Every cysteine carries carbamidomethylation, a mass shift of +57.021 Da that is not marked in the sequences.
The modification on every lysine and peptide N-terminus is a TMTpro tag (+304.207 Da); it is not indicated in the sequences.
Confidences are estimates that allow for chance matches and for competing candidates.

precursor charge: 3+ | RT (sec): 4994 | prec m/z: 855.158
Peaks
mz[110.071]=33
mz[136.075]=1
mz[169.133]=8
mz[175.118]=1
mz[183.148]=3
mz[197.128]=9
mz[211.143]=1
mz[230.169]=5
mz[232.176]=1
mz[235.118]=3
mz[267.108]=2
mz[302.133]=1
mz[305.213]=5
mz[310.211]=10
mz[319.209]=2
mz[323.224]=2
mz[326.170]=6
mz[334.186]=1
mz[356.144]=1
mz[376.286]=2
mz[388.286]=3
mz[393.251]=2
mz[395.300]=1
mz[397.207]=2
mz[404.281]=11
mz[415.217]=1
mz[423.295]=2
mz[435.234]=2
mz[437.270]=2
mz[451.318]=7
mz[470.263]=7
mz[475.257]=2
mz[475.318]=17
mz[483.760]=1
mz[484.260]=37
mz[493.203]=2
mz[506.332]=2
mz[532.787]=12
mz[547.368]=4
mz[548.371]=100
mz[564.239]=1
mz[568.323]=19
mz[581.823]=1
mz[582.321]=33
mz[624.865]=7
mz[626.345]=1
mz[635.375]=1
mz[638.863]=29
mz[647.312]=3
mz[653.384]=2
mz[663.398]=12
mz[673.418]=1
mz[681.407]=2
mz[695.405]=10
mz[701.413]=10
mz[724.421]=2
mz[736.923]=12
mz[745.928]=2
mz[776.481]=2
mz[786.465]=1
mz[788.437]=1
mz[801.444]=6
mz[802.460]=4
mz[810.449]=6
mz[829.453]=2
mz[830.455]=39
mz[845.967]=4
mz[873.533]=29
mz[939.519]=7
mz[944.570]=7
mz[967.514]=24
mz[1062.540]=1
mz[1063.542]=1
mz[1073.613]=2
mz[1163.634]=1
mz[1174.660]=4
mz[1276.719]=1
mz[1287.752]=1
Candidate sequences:
#1 VAPEEHPVLLTEAPLN(deam)PK (99%)
Chemical formula: C105[13C]14H193N23[15N]4O34
Monoisotopic mass: 2562.4554 Da
Intensity explained: 87%
Bonds covered: 16 of 17
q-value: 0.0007
Annotation: y2 at 548.371, b5 at 830.455, b6(2+) at 484.260, imm. H at 110.071, b8(2+) at 582.321, b9(2+) at 638.863, y5 at 873.533, b6 at 967.514, b2 at 475.318, b11-H2O(2+) at 736.923, b7(2+) at 532.787, y3 at 663.398, b1 at 404.281, b4 at 701.413, b10(2+) at 695.405, PVL internal at 310.211, PV internal at 197.128, PV-CO internal at 169.133, y1 at 451.318, y6 at 944.570, a6 at 939.519, b12-H2O(2+) at 801.444, PLN(deam) internal at 326.170, b12(2+) at 810.449, cleaved tag at 305.213, b13(2+) at 845.967, a5 at 802.460, y8 at 1174.660, PL-CO internal at 183.148, HP internal at 235.118, y4 at 776.481, y7 at 1073.613, a1 at 376.286, PVLL internal at 423.295, b11(2+) at 745.928, APLN(deam) internal at 397.207, b6-H2O(2+) at 475.257, EH internal at 267.108, PEEH internal at 493.203, y5(2+) at 437.270, PVLLTE internal at 653.384, y9 at 1287.752, b8 at 1163.634, y9-H2O(2+) at 635.375, PL internal at 211.143, PEE internal at 356.144, TEA internal at 302.133, a4 at 673.418, b9 at 1276.719, HPV internal at 334.186, LTEA internal at 415.217

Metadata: Sampled organism(s): Homo sapiens. Proteins were cut into peptides with trypsin. MS/MS on Orbitrap Exploris 480, fragmentation by HCD.